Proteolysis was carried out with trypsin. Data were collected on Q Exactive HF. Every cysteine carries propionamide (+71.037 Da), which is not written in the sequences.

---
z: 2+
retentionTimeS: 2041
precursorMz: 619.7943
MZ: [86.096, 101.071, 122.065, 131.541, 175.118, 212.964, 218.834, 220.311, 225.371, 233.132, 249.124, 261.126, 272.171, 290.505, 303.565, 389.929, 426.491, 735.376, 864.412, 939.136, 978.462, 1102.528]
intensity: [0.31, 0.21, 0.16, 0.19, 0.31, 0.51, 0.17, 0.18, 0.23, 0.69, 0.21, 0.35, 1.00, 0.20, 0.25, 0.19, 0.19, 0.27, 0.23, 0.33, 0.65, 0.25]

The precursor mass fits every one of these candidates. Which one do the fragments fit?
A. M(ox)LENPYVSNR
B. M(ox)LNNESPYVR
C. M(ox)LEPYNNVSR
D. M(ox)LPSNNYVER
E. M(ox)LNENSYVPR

Selected: E, M(ox)LNENSYVPR.

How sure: confident
Fragment ions:
m/z 86.096: imm. L/I
m/z 175.118: y1
m/z 233.132: a2
m/z 261.126: b2
m/z 272.171: y2
m/z 735.376: y6
m/z 864.412: y7
m/z 978.462: y8